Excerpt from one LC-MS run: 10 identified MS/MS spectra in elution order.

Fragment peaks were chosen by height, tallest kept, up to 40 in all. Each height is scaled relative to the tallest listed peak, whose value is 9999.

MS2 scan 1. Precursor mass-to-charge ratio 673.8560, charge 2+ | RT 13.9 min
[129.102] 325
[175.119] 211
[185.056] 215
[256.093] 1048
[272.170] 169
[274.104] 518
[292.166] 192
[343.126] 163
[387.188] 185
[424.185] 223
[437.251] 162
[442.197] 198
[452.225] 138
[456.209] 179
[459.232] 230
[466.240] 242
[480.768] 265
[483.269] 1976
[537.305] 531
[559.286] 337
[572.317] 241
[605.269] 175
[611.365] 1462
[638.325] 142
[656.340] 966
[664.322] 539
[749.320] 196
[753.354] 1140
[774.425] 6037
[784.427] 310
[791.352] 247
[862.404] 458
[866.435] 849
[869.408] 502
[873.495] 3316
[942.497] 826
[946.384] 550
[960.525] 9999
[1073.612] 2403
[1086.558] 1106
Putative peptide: DSALSVYKPNPR (prob. 0.99)
Labelled peaks: 960.525 y8+ | 774.425 y6+ | 873.495 y7+ | 1073.612 y9+ | 483.269 y4+ | 611.365 y5+ | 256.093 b3-H2O+ | 537.305 y9++ | 274.104 b3+ | 480.768 y8++ | 466.240 y4-NH3+ | 185.056 b2-H2O+ | 175.119 y1+ | 292.166 YK internal | 387.188 b4+ | 456.209 b5-H2O+ | 272.170 y2+ | 437.251 y7++

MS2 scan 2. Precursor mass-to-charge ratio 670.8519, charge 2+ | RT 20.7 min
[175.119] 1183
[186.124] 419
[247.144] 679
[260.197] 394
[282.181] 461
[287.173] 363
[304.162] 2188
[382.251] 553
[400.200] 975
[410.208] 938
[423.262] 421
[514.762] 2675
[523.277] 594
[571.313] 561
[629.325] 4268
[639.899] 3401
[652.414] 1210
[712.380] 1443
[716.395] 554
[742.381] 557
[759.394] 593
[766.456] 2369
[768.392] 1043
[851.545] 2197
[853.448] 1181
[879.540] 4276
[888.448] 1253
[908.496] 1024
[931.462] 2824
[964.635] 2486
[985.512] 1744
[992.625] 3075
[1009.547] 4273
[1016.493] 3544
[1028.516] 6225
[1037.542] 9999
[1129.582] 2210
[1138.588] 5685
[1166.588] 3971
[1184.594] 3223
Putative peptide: (-17.03)-QALPYRPVEER (prob. 0.99)
Labelled peaks: 1037.542 b9+ | 1028.516 y8-NH3+ | 1138.588 a10+ | 1009.547 a9+ | 629.325 y5+ | 1166.588 b10+ | 931.462 y7-NH3+ | 514.762 y8-NH3++ | 304.162 y2+ | 712.380 b6+ | 175.119 y1+ | 768.392 y6-NH3+ | 908.496 b8+ | 523.277 y8++ | 282.181 ALP internal

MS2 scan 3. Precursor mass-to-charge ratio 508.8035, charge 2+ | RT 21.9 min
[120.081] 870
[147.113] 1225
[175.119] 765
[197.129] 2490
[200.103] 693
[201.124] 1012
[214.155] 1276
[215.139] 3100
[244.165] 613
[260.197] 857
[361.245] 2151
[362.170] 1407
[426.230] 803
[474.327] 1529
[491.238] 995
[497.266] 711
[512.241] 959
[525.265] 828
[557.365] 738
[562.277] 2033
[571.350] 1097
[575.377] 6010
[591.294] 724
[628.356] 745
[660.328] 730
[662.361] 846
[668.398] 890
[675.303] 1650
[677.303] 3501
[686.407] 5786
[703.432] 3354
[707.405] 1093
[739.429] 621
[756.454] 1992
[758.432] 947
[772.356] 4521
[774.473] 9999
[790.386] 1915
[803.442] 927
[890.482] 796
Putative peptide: ELAQTLTLK (prob. 0.99)
Labelled peaks: 774.473 y7+ | 575.377 y5+ | 686.407 y6-NH3+ | 703.432 y6+ | 215.139 a2+ | 361.245 y3+ | 474.327 y4+ | 147.113 y1+ | 260.197 y2+ | 525.265 b5-H2O+ | 557.365 y5-H2O+ | 200.103 AQ internal

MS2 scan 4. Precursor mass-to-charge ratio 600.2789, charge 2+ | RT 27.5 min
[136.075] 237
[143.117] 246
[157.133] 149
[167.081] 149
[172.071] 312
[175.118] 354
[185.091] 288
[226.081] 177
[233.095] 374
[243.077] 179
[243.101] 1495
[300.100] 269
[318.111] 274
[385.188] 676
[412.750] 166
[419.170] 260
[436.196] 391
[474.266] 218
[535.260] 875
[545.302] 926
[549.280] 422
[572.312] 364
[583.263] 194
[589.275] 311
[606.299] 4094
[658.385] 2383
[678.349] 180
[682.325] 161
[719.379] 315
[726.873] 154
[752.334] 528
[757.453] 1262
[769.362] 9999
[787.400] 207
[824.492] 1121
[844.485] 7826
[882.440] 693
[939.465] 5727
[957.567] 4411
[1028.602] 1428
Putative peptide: EMGIYGLC(+57.02)TR (prob. 0.99)
Labelled peaks: 769.362 y6+ | 939.465 y8+ | 606.299 y5+ | 882.440 y7+ | 385.188 y6++ | 752.334 y6-NH3+ | 549.280 y4+ | 436.196 y3+ | 233.095 a2+ | 175.118 y1+ | 589.275 y5-NH3+ | 318.111 b3+ | 300.100 b3-H2O+ | 419.170 y3-NH3+ | 136.075 immonium Y | 243.077 b2-H2O+
Probably co-isolated: NGAISVIAVAER [z=2] - 172.071 b2+ | 474.266 y4+ | 545.302 y5+ | 658.385 y6+ | 757.453 y7+ | 844.485 y8+ | 957.567 y9+ | 1028.602 y10+

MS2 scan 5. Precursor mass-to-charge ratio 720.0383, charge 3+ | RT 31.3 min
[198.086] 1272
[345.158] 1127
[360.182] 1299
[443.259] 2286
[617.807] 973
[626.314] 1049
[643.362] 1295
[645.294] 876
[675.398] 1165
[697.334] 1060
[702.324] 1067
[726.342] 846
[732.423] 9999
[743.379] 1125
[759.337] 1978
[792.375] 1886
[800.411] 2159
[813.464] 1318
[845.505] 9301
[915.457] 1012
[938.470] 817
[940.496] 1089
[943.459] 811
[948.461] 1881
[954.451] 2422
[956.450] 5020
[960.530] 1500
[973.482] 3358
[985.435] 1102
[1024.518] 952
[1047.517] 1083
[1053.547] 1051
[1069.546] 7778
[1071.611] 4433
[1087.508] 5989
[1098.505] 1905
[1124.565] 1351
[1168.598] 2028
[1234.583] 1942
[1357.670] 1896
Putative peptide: GSALC(+57.02)ALKGDNPELGTNSILK (prob. 0.90)
Labelled peaks: 732.423 y7+ | 845.505 y8+ | 1087.508 b11+ | 956.450 b10-NH3+ | 1071.611 y10+ | 973.482 b10+ | 1168.598 y11-NH3+ | 1357.670 y13+ | 198.086 b3-H2O+ | 675.398 y6+ | 345.158 ALC(+57.02) internal | 915.457 y17++

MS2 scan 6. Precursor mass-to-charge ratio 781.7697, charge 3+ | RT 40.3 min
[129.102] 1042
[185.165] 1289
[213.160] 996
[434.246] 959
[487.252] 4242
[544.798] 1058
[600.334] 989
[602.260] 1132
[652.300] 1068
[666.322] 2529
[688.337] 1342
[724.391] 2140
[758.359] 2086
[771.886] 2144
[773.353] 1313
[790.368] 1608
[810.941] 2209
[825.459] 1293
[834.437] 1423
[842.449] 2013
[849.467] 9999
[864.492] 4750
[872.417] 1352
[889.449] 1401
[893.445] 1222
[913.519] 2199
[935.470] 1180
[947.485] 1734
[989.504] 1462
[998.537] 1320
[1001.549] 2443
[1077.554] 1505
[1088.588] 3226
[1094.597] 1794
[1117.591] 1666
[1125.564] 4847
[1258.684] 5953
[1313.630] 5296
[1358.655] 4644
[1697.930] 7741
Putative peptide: VLASM(+15.99)KPGATLGLSHGFLLGVMK (prob. 0.90)
Labelled peaks: 849.467 y17++ | 1697.930 y17+ | 1258.684 y12+ | 864.492 y8+ | 1088.588 y10+ | 1001.549 y9+ | 913.519 y18++ | 842.449 b17++ | 185.165 a2+ | 544.798 y10++ | 129.102 y1-H2O+ | 213.160 b2+ | 434.246 y4+

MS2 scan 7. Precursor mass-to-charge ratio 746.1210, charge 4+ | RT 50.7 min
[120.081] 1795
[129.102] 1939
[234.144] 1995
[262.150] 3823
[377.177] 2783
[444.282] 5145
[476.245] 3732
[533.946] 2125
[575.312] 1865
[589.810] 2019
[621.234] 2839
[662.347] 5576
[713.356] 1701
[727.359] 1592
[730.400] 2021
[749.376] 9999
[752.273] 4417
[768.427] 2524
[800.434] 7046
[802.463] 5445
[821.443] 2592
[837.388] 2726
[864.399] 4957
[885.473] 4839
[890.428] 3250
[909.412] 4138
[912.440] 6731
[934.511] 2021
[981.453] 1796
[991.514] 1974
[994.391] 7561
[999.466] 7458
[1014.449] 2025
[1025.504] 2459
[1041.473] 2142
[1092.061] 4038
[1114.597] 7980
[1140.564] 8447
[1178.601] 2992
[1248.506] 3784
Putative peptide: KDMMDMLEFAGLHGVKPM(+15.99)IETFPLSK (prob. 0.90)
Labelled peaks: 994.391 b8+ | 800.434 y14++ | 444.282 y4+ | 885.473 y16++ | 752.273 b6+ | 1178.601 y10+ | 621.234 b5+ | 821.443 y7+ | 768.427 y14-CH4SO++ | 533.946 y14+++ | 934.511 y8+ | 589.810 y10++ | 234.144 y2+ | 129.102 y1-H2O+ | 120.081 immonium F

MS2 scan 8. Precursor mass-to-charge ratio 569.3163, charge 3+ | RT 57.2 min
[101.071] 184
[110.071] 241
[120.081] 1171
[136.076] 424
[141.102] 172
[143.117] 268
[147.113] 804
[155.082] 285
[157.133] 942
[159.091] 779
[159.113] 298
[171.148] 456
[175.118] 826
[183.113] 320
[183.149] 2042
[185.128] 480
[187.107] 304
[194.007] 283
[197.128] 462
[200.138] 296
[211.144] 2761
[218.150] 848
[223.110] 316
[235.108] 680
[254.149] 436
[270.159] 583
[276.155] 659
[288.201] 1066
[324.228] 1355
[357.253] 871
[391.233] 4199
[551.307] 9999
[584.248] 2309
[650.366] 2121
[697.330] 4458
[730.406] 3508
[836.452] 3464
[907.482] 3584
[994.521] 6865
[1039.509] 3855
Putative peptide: ALLSDVISAWVPAAHR (prob. 0.90)
Labelled peaks: 551.307 y5+ | 994.521 y9+ | 907.482 y8+ | 836.452 y7+ | 650.366 y6+ | 157.133 a2+ | 175.118 y1+ | 159.091 immonium W | 276.155 y5++ | 185.128 b2+ | 197.128 VP internal | 110.071 immonium H

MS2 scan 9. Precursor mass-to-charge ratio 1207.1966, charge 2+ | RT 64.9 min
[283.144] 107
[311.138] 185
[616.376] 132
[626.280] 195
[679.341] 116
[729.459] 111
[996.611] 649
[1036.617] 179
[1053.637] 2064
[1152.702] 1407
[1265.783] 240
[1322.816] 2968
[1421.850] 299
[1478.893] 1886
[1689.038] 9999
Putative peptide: FYLSDVPIGVGIVGPGLIGGTLIR (prob. 0.90)
Labelled peaks: 1689.038 y18+ | 1322.816 y14+ | 1053.637 y11+ | 1478.893 y16+ | 1152.702 y12+ | 996.611 y10+ | 1265.783 y13+ | 626.280 b5+ | 311.138 b2+ | 1036.617 y11-NH3+ | 616.376 y6+ | 729.459 y7+ | 283.144 a2+

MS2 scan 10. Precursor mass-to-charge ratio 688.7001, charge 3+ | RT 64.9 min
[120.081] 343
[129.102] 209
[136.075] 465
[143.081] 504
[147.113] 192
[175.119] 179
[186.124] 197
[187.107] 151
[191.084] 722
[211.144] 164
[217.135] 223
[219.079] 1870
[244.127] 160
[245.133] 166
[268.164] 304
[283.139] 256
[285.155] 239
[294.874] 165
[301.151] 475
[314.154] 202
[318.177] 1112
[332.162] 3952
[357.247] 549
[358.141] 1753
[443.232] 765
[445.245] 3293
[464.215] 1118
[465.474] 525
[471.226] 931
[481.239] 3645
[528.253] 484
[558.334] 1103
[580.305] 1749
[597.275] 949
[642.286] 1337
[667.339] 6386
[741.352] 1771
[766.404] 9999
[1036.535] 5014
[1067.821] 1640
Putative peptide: SMLIIPEMIGNVVSVYNGK (prob. 0.99)
Labelled peaks: 766.404 y7+ | 667.339 y6+ | 1036.535 y10+ | 332.162 b3+ | 481.239 y4+ | 445.245 b4+ | 219.079 b2+ | 358.141 PEM internal | 580.305 y5+ | 642.286 PEMIGN internal | 464.215 y4-NH3+ | 318.177 y3+ | 558.334 b5+ | 471.226 IPEM internal | 191.084 a2+ | 301.151 y3-NH3+ | 136.075 immonium Y | 285.155 IGN internal | 217.135 ML-CO internal | 129.102 y1-H2O+ | 314.154 b3-H2O+ | 186.124 y2-H2O+ | 147.113 y1+ | 245.133 ML internal | 211.144 IP internal | 187.107 y2-NH3+

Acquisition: The analysed material came from Polytomella sp. SAG 198.80. The sample: strain: SAG 198.80; material: cells; medium: HBP medium with butyrate (1 gC/L); time: exponential growth phase. Protease: trypsin. Measured on Q Exactive HF.